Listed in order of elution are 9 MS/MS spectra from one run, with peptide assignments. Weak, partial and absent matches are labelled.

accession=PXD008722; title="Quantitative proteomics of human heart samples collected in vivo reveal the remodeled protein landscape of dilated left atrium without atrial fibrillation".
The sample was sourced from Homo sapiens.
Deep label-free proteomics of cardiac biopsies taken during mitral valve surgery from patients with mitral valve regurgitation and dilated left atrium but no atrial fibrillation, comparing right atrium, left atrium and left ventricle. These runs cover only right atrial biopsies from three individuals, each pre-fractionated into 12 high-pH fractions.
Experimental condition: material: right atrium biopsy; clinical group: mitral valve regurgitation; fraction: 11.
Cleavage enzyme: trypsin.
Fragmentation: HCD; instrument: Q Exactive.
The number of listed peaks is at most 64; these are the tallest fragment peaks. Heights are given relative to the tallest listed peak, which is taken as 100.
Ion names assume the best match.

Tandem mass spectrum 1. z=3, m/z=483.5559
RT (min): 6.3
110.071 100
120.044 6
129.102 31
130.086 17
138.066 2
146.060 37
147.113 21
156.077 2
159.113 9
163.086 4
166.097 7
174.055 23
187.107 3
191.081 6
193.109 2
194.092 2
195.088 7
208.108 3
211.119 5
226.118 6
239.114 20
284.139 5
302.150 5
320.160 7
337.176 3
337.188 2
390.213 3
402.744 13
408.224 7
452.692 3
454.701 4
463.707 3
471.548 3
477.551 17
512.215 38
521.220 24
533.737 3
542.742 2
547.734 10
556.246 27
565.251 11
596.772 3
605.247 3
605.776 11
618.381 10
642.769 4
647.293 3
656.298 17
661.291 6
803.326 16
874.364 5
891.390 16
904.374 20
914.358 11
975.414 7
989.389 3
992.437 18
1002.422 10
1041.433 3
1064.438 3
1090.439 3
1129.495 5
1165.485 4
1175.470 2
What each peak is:
110.07 H immonium
129.10 y1-H2O
130.09 y1-NH3
147.11 y1
211.12 a2
239.11 b2
320.16 y2-NH3
337.19 y2
390.21 y3-H2O
408.22 y3
454.70 b10-H2O^2+
463.71 b10^2+
477.55 precursor-H2O^3+
512.22 b11-H2O^2+
521.22 b11^2+
547.73 b12-H2O^2+
596.77 y12-H2O^2+
605.78 y12^2+
642.77 b13-H2O^2+
647.29 y13-H2O^2+
656.30 y13^2+
1041.43 b11
ID: HTGGGRESGSDAW[+3.9949]K
How sure: uncertain
Other contenders: none close

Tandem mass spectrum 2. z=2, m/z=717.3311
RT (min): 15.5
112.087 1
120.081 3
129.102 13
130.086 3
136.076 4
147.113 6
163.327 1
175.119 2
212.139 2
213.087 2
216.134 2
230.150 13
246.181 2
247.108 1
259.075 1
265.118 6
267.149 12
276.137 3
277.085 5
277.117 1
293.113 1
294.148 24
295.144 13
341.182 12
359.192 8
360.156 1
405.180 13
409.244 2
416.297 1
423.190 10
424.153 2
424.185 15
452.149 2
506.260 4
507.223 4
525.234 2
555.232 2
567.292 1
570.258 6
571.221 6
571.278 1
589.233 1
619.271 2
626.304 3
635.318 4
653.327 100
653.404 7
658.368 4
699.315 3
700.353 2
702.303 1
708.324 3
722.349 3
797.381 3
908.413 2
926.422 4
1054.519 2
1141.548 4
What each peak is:
129.10 y1-H2O
130.09 y1-NH3
136.08 Y immonium
147.11 y1
246.18 y2
265.12 a2
293.11 b2
409.24 y3
571.28 y9^2+
619.27 b5-H2O
708.32 precursor-H2O^2+
722.35 y5-H2O
797.38 y6
908.41 y7-H2O
926.42 y7
1054.52 y8
1141.55 y9
ID: EYSKEGW[+15.9949]EYVK
How sure: uncertain
Other contenders: none close

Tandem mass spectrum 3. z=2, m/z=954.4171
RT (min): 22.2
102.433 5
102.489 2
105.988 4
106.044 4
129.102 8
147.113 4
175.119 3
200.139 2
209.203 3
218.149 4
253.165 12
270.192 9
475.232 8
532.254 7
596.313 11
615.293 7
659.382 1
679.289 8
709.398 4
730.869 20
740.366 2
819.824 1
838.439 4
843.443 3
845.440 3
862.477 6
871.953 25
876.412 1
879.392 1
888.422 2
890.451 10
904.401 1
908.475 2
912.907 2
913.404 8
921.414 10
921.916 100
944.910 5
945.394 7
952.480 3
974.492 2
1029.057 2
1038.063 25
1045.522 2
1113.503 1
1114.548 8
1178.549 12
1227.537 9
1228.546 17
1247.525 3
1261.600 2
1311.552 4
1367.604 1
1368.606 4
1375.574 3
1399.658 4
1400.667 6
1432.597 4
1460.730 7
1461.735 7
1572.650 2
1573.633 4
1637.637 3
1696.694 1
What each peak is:
129.10 y1-H2O
147.11 y1
200.14 y2-H2O
218.15 y2
253.17 b2-NH3
270.19 b2
475.23 y4
532.25 y5
596.31 b5
615.29 y6-CH4SO
679.29 y6
709.40 b6
838.44 b7
921.41 precursor-CH4SO^2+
921.92 precursor-CH4SO^2+ isotope
952.48 b8
1227.54 b10
1228.55 b10 isotope
1367.60 b12-CH4SO
1368.61 b12-CH4SO isotope
ID: LRPNDIENC[+57.0215]DM[+15.9949]GPC[+57.0215]AK selected as M+2
How sure: secure
Other contenders: none close
Modifications: carbamidomethylation on C9, oxidation on M11 and carbamidomethylation on C14 | Formula: C75H124N24O28S3 | Bond coverage: 10 of 15 | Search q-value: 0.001 | Source protein: Thrombospondin type-1 domain-containing protein 4 (THSD4, Q6ZMP0)

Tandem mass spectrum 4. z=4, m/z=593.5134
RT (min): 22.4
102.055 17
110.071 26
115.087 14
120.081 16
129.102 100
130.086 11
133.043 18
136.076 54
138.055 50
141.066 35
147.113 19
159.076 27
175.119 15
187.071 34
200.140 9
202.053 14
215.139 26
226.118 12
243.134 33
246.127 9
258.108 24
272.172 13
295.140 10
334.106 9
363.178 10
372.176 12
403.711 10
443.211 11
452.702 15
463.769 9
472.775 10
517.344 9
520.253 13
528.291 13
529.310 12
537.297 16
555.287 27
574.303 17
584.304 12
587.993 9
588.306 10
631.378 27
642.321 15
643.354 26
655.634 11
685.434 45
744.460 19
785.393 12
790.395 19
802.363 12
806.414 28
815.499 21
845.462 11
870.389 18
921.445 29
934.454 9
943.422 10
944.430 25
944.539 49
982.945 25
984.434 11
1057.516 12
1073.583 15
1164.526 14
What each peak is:
102.06 E immonium
110.07 H immonium
120.08 F immonium
129.10 y1-H2O
130.09 y1-NH3
136.08 Y immonium
147.11 y1
159.08 a2
187.07 b2
258.11 b3
334.11 DAM[+15.9949] internal
363.18 PQH internal
403.71 y6^2+
529.31 y4
643.35 y5
655.63 y15^3+
806.41 y6
870.39 y13^2+
921.45 y7
982.95 y15^2+
1164.53 y9
ID: ADAM[+15.9949]PQHFYQNEDYNERPK selected as M+2
How sure: secure
Other contenders: none close
Modifications: oxidation on M4 | Formula: C102H145N29O35S | Bond coverage: 10 of 18 | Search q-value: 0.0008 | Source protein: Cardiomyopathy-associated protein 5 (CMYA5, Q8N3K9)

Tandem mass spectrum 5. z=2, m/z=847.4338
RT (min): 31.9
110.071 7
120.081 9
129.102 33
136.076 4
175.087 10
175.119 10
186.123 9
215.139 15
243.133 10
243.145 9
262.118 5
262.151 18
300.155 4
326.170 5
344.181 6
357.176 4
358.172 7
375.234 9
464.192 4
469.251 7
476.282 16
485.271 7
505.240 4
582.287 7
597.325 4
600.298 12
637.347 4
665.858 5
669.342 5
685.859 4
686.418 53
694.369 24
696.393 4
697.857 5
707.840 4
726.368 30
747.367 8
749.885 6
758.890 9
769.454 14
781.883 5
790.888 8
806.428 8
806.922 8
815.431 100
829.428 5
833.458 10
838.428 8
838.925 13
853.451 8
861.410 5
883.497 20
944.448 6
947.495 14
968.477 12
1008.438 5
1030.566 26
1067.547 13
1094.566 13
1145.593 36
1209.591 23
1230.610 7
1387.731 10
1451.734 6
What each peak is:
120.08 F immonium
175.12 y1
186.12 GK internal
215.14 a2
243.13 b2
243.15 GGK internal
262.12 FN internal
262.15 y2
300.16 b3
357.18 b4
358.17 GGKD internal
375.23 y3
476.28 y4
485.27 b5
505.24 KDFN internal
582.29 b6-H2O
600.30 b6
637.35 y11-CH4SO^2+
665.86 y12-CH4SO^2+
669.34 y11^2+
686.42 y6
694.37 y13-CH4SO^2+
697.86 y12^2+
726.37 y13^2+
747.37 b7
758.89 y14-CH4SO^2+
769.45 y7-CH4SO
781.88 y14-H2O^2+
790.89 y14^2+
815.43 precursor-CH4SO^2+
833.46 y7
838.43 precursor-H2O^2+
838.93 precursor-NH3^2+
861.41 b8
883.50 y8-CH4SO
944.45 b9-CH4SO
947.50 y8
1008.44 b9
1030.57 y9-CH4SO
1094.57 y9
1145.59 y10-CH4SO
1209.59 y10
1387.73 y13-CH4SO
1451.73 y13
ID: LQ[+0.9840]GGKDFNM[+15.9949]PLTISR
How sure: secure
Other contenders: none close
Modifications: deamidation on Q2 and oxidation on M9 | Formula: C73H120N20O24S | Error: +1.5 ppm | Bond coverage: 13 of 14 | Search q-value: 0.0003 | Source protein: LIM domain-binding protein 3 (LDB3, O75112)

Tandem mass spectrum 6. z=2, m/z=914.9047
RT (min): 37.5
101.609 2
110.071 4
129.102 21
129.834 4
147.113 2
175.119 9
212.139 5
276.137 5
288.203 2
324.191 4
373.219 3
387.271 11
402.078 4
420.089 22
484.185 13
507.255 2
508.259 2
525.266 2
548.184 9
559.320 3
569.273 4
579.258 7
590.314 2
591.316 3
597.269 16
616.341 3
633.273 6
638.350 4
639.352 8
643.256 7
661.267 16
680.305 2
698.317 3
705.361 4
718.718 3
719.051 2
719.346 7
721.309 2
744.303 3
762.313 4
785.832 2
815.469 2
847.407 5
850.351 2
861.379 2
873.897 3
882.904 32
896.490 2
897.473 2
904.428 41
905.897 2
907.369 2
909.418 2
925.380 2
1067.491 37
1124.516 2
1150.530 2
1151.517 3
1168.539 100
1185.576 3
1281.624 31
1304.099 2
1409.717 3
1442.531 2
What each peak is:
175.12 y1
276.14 M[+15.9949]K internal
288.20 y2
387.27 y3
402.08 b3-H2O
420.09 b3
484.19 b4-CH4SO
548.18 b4
559.32 y5
597.27 b5-CH4SO
633.27 a5
643.26 b5-H2O
661.27 b5
698.32 b6-CH4SO
705.36 y12^2+
719.35 y6
744.30 b6-H2O
762.31 b6
847.41 y7
861.38 b7-CH4SO
882.90 precursor-CH4SO^2+
904.43 y8
905.90 precursor-H2O^2+
907.37 b7-H2O
925.38 b7
1067.49 y9
1150.53 y10-H2O
1151.52 y10-NH3
1168.54 y10
1281.62 y11
1409.72 y12
1442.53 b12
ID: C[+39.9949]EM[+15.9949]KITYGQC[+57.0215]GDVLR
How sure: favoured
Other contenders: none close

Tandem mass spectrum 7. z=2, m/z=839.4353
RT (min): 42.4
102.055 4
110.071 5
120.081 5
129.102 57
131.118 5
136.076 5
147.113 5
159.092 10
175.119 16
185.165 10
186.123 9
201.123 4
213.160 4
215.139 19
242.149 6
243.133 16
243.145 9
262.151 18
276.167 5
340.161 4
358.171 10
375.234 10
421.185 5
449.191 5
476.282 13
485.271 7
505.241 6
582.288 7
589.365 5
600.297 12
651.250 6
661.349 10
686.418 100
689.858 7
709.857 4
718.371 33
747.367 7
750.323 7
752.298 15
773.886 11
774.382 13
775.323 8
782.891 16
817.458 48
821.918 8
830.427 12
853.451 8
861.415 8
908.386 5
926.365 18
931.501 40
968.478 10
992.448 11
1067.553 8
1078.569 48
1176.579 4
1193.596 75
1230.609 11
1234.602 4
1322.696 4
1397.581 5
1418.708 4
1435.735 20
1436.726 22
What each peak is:
120.08 F immonium
175.12 y1
186.12 GK internal
201.12 IS internal
215.14 a2
243.13 b2
243.15 GGK internal
262.15 y2
358.17 GGKD internal
375.23 y3
476.28 y4
485.27 b5
505.24 KDFN internal
582.29 b6-H2O
589.37 y5
600.30 b6
661.35 y11^2+
686.42 y6
689.86 y12^2+
709.86 y13-NH3^2+
718.37 y13^2+
747.37 b7
773.89 y14-H2O^2+
774.38 y14-NH3^2+
782.89 y14^2+
817.46 y7
830.43 precursor-H2O^2+
861.42 b8
931.50 y8
992.45 b9
1078.57 y9
1176.58 y10-NH3
1193.60 y10
1418.71 y13-NH3
1435.74 y13
ID: LQ[+0.9840]GGKDFNMPLTISR
How sure: secure
Other contenders: none close
Modifications: deamidation on Q2 | Formula: C73H120N20O23S | Error: +0.3 ppm | Bond coverage: 14 of 14 | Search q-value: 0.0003 | Source protein: LIM domain-binding protein 3 (LDB3, O75112)

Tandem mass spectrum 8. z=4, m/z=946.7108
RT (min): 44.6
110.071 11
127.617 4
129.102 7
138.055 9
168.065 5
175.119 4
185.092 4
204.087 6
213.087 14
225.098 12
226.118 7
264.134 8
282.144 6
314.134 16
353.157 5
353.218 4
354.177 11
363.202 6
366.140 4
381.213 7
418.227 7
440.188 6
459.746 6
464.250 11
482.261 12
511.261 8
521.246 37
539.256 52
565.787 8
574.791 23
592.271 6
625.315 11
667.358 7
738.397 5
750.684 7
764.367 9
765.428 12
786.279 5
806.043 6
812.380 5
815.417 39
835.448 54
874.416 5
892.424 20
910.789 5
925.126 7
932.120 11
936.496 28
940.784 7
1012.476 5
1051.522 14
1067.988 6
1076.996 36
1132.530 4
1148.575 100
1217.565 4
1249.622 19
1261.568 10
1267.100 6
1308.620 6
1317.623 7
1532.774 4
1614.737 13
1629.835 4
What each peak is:
110.07 H immonium
175.12 y1
185.09 PS internal
213.09 PD internal
225.10 b2
226.12 PQ internal
264.13 PPS-H2O internal
282.14 PPS internal
314.13 TPD internal
353.16 b3
354.18 PQQ internal
381.21 PPSV internal
418.23 y7^2+
440.19 b4
459.75 y8-H2O^2+
482.26 PPSVT internal
511.26 a5
521.25 b14^3+
539.26 b5
565.79 y10-H2O^2+
574.79 y10^2+
592.27 PHEVE internal
625.32 y11^2+
667.36 y5
738.40 y6
750.68 b20^3+
764.37 b7
815.42 y15^2+
835.45 y7
874.42 b8-H2O
892.42 b8
936.50 y8
1012.48 b18^2+
1051.52 y9
1067.99 b19-H2O^2+
1077.00 b19^2+
1148.58 y10
1217.57 b22^2+
1249.62 y11
1267.10 b23^2+
1308.62 b24-H2O^2+
1317.62 b24^2+
1532.77 y14
1629.84 y15
ID: HSQSVPQQPEDEAKPHEVEPPSVTPDTPATMFLR selected as M+2
How sure: secure
Other contenders: none close
Modifications: none | Formula: C164H253N45O56S | Bond coverage: 19 of 33 | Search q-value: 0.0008 | Source protein: Cardiomyopathy-associated protein 5 (CMYA5, Q8N3K9)

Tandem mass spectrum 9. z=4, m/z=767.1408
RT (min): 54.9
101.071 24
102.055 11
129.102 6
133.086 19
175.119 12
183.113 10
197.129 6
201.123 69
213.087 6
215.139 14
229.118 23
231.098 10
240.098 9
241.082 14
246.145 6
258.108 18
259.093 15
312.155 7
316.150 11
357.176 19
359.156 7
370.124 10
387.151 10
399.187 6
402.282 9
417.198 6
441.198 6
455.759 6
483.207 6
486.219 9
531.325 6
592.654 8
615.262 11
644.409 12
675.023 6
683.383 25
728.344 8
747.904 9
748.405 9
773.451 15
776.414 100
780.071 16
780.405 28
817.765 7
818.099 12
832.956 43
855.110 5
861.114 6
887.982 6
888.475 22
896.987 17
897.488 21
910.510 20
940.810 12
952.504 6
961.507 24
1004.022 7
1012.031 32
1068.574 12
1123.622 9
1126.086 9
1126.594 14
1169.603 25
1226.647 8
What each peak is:
101.07 Q immonium
102.06 E immonium
175.12 y1
197.13 LT-H2O internal
201.12 a2
213.09 TE-H2O internal
215.14 LT internal
229.12 b2
231.10 TE internal
240.10 QE-H2O internal
241.08 EE-H2O internal
258.11 QE internal
259.09 EE internal
316.15 ISD internal
357.18 b3
359.16 TEQ internal
387.15 QEE internal
402.28 y3
417.20 SDLT internal
455.76 y7^2+
486.22 b4
531.33 y4
615.26 b5
644.41 y5
675.02 y18^3+
683.38 y12^2+
728.34 b6
747.90 y13^2+
748.41 y13^2+ isotope
773.45 y6
776.41 y14^2+
780.07 y21^3+
780.41 y21^3+ isotope
817.77 y22^3+
818.10 y22^3+ isotope
832.96 y15^2+
887.98 y16-H2O^2+
888.48 y16-NH3^2+
896.99 y16^2+
897.49 y16^2+ isotope
910.51 y7
952.50 y17-H2O^2+
961.51 y17^2+
1012.03 y18^2+
1068.57 y19^2+
1123.62 y9
1126.09 y20^2+
1126.59 y20^2+ isotope
1169.60 y21^2+
ID: N[+0.9840]LQEEISDLTEQLGEGGKNVHELEKVR
How sure: secure
Other contenders: none close
Modifications: deamidation on N1 | Formula: C129H213N37O49 | Error: +0.9 ppm | Bond coverage: 21 of 26 | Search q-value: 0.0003 | Source protein: Myosin-6 (MYH6, P13533)